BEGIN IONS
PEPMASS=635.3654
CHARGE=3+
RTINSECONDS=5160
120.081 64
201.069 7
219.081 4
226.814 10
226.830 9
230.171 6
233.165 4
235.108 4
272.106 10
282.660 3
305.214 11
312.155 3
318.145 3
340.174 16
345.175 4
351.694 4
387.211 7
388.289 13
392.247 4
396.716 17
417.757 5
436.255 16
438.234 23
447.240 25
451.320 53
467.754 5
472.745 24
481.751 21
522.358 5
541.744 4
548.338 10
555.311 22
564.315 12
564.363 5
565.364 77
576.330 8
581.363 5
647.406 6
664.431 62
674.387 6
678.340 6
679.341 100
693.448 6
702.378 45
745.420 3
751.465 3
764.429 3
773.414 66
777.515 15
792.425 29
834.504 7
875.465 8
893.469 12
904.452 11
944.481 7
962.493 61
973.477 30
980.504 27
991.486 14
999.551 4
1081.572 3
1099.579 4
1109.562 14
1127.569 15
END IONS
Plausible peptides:
  (tmtpro)-MQDLTSFIVNK(tmtpro) - 0.99
Calculated mass: 1903.0734 Da
Mass error: +0.5 ppm
Share of listed intensity explained: 55%
Bond coverage: 10 of 10
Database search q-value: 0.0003
Precursor neutral mass: 1903.074 Da
Residues the ladder does not order: none
Ion assignments: 120.081 (F immonium) | 235.108 (internal SF) | 305.214 (tag ion) | 436.255 (b1) | 451.320 (y1) | 548.338 (y2-NH3) | 564.315 (b2) | 565.364 (y2) | 647.406 (y3-NH3) | 664.431 (y3) | 679.341 (b3) | 764.429 (a4) | 777.515 (y4) | 792.425 (b4) | 875.465 (b5-H2O) | 893.469 (b5) | 962.493 (b6-H2O) | 980.504 (b6) | 1099.579 (a7) | 1109.562 (b7-H2O) | 1127.569 (b7)

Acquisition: Digestion enzyme: trypsin. Mass spectrometer: Orbitrap Fusion Lumos.